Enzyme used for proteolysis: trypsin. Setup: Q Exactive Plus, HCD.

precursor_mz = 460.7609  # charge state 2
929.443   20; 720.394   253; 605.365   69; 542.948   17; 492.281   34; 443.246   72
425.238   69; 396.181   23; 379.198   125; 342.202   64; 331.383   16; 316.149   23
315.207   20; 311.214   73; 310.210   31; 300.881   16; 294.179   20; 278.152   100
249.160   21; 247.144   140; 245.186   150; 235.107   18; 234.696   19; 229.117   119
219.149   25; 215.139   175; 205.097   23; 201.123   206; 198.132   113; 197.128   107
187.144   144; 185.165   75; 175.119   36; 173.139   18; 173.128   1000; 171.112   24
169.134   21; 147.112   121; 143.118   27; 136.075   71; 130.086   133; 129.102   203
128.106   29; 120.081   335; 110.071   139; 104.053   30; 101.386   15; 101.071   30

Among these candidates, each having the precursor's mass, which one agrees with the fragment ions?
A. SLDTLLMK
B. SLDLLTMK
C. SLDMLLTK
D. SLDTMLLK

Answer: B
Ion matches (b and y): 6 for A, 8 for B, 5 for C and 5 for D.

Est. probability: 99%
Fragment annotation:
  173.128 a2
  720.394 y6
  201.123 b2
  129.102 y1-H2O
  215.139 internal LT
  187.144 internal LT-CO
  130.086 y1-NH3
  379.198 y3
  147.112 y1
  229.117 internal LD
  197.128 internal LT-H2O
  278.152 y2
  443.246 internal DLLT
  605.365 y5
  342.202 internal LDL
  492.281 y4
  104.053 immonium M
  316.149 b3
  294.179 y5-H2O^2